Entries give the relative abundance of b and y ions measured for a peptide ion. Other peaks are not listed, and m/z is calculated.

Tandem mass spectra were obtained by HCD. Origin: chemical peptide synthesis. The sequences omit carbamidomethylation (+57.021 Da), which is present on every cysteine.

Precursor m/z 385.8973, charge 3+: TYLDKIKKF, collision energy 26
166.086|70[y1]  265.118|90[b2]  294.181|50[y2]  332.231|80[y5²⁺]  389.745|100[y6²⁺]  422.276|30[y3]
446.287|1000[y7²⁺]  527.818|420[y8²⁺]  535.360|40[y4]  663.455|50[y5]  778.482|80[y6]  891.566|10[y7]

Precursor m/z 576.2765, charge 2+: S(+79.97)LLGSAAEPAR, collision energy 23
175.119|60[y1]  281.090|140[b2]  343.209|200[y3]  394.174|370[b3]  436.235|150[y9²⁺]  451.195|90[b4]
472.251|150[y4]  543.289|230[y5]  614.326|200[y6]  680.302|210[b7]  701.358|200[y7]  758.379|1000[y8]
871.463|200[y9]

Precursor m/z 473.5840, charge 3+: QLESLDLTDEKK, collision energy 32
147.113|247[y1]  202.629|13[y3²⁺]  242.150|130[b2]  260.142|39[y4²⁺]  275.208|480[y2]  310.666|182[y5²⁺]
367.208|208[y6²⁺]  371.193|65[b3]  404.250|286[y3]  424.722|195[y7²⁺]  458.225|65[b4]  481.264|143[y8²⁺]
519.277|493[y4]  524.780|208[y9²⁺]  589.301|78[y10²⁺]  620.325|1000[y5]  686.336|65[b6]  733.409|364[y6]
848.436|468[y7]  961.520|52[y8]  1048.552|52[y9]

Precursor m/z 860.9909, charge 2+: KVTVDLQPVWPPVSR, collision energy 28
555.325|571[y5]  784.456|286[b7]  937.525|1000[y8]  1065.584|143[y9]  1166.657|286[b10]  1178.668|143[y10]
1293.695|143[y11]  1493.811|143[y13]

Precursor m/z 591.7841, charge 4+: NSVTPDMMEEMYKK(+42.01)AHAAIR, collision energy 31
175.119|140[y1]  202.082|240[b2]  301.151|170[b3]  359.240|40[y3]  402.198|50[b4]  404.743|30[y7²⁺]
430.277|150[y4]  468.791|110[y8²⁺]  550.322|240[y9²⁺]  567.336|200[y5]  584.286|50[y14³⁺]  615.842|160[y10²⁺]
622.628|40[y15³⁺]  638.373|270[y6]  654.979|1000[y16³⁺]  680.364|250[y11²⁺]  688.662|300[y17³⁺]  744.885|390[y12²⁺]
808.479|230[y7]  810.405|360[y13²⁺]  875.925|310[y14²⁺]  933.439|420[y15²⁺]  936.574|120[y8]  981.965|390[y16²⁺]
1099.637|50[y9]

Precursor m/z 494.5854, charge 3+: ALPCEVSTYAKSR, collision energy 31
175.119|52[y1]  185.128|172[b2]  231.145|52[y4²⁺]  262.151|103[y2]  312.677|86[y5²⁺]  363.201|34[y6²⁺]
390.246|138[y3]  406.717|34[y7²⁺]  456.251|52[y8²⁺]  461.283|293[y4]  520.772|121[y9²⁺]  600.788|552[y10²⁺]
624.346|190[y5]  649.314|1000[y11²⁺]  725.394|121[y6]  812.426|379[y7]  911.495|224[y8]  1040.537|224[y9]
1200.568|103[y10]

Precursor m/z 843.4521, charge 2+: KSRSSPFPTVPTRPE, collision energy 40
148.060|140[y1]  216.134|250[b2]  245.113|1000[y2]  372.235|330[b3]  395.714|170[b7²⁺]  401.214|80[y3]
444.240|90[b8²⁺]  448.745|50[y8²⁺]  459.267|130[b4]  494.764|170[b9²⁺]  502.262|40[y4]  544.298|70[b10²⁺]
546.299|120[b5]  599.315|740[y5]  698.383|190[y6]  721.399|360[b13²⁺]  735.889|120[y13²⁺]  769.926|120[b14²⁺]
790.421|360[b7]  799.431|110[y7]  887.473|40[b8]  896.484|720[y8]  988.521|140[b9]  1043.552|240[y9]
1087.589|210[b10]  1140.605|540[y10]  1227.637|160[y11]  1285.690|40[b12]  1314.669|210[y12]

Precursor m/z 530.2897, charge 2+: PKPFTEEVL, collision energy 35
132.102|1000[y1]  226.155|540[b2]  231.170|350[y2]  350.687|90[b6²⁺]  415.208|270[b7²⁺]  464.742|50[b8²⁺]
470.276|60[b4]  571.324|100[b5]  700.366|180[b6]  829.409|990[b7]  834.424|40[y7]  928.477|390[b8]
962.519|40[y8]

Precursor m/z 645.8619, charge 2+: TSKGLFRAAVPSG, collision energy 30
163.071|20[y2]  189.087|30[b2]  260.124|1000[y3]  317.182|30[b3]  329.188|20[y7²⁺]  359.193|50[y4]
374.203|20[b4]  466.769|70[b9²⁺]  487.287|20[b5]  516.303|150[b10²⁺]  551.822|140[y11²⁺]  564.830|90[b11²⁺]
595.338|30[y12²⁺]  608.346|40[b12²⁺]  657.368|30[y7]  790.457|20[b7]  804.436|80[y8]  917.520|50[y9]
932.531|80[b9]  974.542|260[y10]  1031.600|670[b10]  1102.637|30[y11]

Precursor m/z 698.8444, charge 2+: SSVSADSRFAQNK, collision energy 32
147.113|190[y1]  175.071|360[b2]  261.156|450[y2]  274.140|200[b3]  361.172|150[b4]  389.214|90[y3]
425.730|160[y7²⁺]  432.209|30[b5]  460.251|70[y4]  483.244|30[y8²⁺]  518.762|70[y9²⁺]  547.236|40[b6]
562.278|450[y10²⁺]  568.770|20[b11²⁺]  607.320|90[y5]  611.812|470[y11²⁺]  655.328|220[y12²⁺]  763.421|50[y6]
790.369|100[b8]  850.453|540[y7]  937.437|70[b9]  965.480|440[y8]  1008.474|260[b10]  1036.517|370[y9]
1123.549|1000[y10]  1136.533|390[b11]  1222.617|150[y11]  1250.576|200[b12]